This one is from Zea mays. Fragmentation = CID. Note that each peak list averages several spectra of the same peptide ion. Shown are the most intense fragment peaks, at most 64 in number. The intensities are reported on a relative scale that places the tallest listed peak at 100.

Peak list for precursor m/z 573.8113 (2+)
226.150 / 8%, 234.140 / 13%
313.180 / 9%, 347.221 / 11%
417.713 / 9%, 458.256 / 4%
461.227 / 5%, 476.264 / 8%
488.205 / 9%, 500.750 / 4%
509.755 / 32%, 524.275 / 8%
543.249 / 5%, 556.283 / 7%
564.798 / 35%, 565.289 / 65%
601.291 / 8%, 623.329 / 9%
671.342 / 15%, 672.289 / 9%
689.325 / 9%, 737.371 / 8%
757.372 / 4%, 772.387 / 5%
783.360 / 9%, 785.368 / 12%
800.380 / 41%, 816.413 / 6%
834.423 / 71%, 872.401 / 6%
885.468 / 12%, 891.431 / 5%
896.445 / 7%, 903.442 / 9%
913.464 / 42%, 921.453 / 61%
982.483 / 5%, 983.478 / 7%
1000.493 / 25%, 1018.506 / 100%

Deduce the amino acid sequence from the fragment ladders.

Precursor (2+) at m/z 573.8113: neutral mass 1145.608 Da.

y ions: C-terminus first, starting mass water plus a proton (19.018):
y2 234.140: +215.122 = perhaps K + S (order unknown)
y3 347.221: +113.081 = L/I
y4 476.264: +129.043 = E
y5 623.329: +147.065 = F
y6 737.371: +114.042 = N
y7 834.423: +97.052 = P
y8 921.453: +87.030 = S
y9 1018.506: +97.053 = P
Remainder from the last y ion to MH+: 128.11 = K

For the b series, read from the N-terminus and start from a proton (1.007):
b2 226.150: +225.143 = perhaps K + P (order unknown)
b3 313.180: +87.030 = S
b5 524.275: +211.095 = perhaps N + P (order unknown)
b6 671.342: +147.067 = F
b7 800.380: +129.038 = E
b8 913.464: +113.084 = L/I
b9 1000.493: +87.029 = S
Last b ion to whole peptide (MH+, less water): 128.11 = K

With a calculated mass of 1145.608 Da, KPSPNFELSK is the matched peptide. Caveat: nothing in these steps tells L from I.

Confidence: confident
Peak assignments: 234.140 is y2; 347.221 is y3; 476.264 is y4; 623.329 is y5; 737.371 is y6; 834.423 is y7; 417.713 is y7^2; 921.453 is y8; 461.227 is y8^2; 1018.506 is y9; 509.755 is y9^2; 226.150 is b2; 313.180 is b3; 524.275 is b5; 671.342 is b6; 800.380 is b7; 913.464 is b8; 1000.493 is b9; 500.750 is b9^2; 458.256 is y4-H2O; 816.413 is y7-H2O; 903.442 is y8-H2O; 783.360 is b7-NH3; 896.445 is b8-NH3; 982.483 is b9-H2O; 772.387 is a7; 885.468 is a8; 564.798 is p-H2O^2; 565.289 is p-NH3^2; 488.205 is PNFE internal; 543.249 is PSPNF internal; 601.291 is PNFEL internal; 672.289 is PSPNFE internal